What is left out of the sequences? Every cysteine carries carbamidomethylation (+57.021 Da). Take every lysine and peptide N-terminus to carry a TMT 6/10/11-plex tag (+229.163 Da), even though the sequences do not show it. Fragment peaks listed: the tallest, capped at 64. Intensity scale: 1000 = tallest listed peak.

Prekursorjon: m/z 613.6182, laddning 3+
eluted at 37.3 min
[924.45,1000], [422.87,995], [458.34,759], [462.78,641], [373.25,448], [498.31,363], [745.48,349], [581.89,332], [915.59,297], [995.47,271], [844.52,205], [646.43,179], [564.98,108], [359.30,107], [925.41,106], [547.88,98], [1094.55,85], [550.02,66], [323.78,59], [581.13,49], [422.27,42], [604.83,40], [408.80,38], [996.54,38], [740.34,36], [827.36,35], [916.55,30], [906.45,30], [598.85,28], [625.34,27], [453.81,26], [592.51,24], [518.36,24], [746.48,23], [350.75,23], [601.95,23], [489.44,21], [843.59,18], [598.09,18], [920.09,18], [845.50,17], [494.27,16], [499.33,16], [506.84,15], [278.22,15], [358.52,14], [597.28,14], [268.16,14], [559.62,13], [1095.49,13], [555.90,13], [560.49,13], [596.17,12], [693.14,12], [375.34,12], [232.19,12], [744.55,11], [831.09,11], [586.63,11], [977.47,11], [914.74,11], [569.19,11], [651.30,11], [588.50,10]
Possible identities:
  AGCQVVAPSDMM(+15.99)DGR (85%)
  AGCQVVAPSDM(+15.99)MDGR (10%)
The peaks do not settle the modification site.
Modified residues: oxidation on M12
Cleavages seen: 8 of 14
Source protein: Delta-aminolevulinic acid dehydratase (ALAD, P13716)
Location: 160-174
Organism: Homo sapiens
Precursor neutral mass: 1837.833 Da
Order taken from the database: A1-C3, M11-R15
Assignments under the best match: 625.34 (y5); 740.34 (y6); 827.36 (y7); 924.45 (y8); 462.78 (y8^2+); 995.47 (y9); 498.31 (y9^2+); 1094.55 (y10); 547.88 (y10^2+); 518.36 (b3); 646.43 (b4); 323.78 (b4^2+); 745.48 (b5); 373.25 (b5^2+); 844.52 (b6); 422.87 (b6^2+); 915.59 (b7); 458.34 (b7^2+); 906.45 (y8-18); 453.81 (y8-18^2+); 489.44 (y9-18^2+); 598.85 (b10-18^2+); 746.48 (b5 isotope); 845.50 (b6 isotope); 916.55 (b7 isotope); 925.41 (y8 isotope); 996.54 (y9 isotope); 1095.49 (y10 isotope)

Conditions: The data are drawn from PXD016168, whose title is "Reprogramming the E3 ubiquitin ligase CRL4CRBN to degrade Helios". The material is from Homo sapiens. Conditions of this sample: run type: fraction series; strain: Jurkat; material: cells; health: T-cell acute lymphoblastic leukemia cell line; time: 4 hours; tmt channels: vehicle (DMSO) x3, ALV1 1 µM, ALV2 1 µM; fraction: 17. Proteolysis was carried out with trypsin. Fragment spectra were generated by CID and measured on Orbitrap Fusion Lumos. The fragment scans are low resolution (about ±0.5 m/z).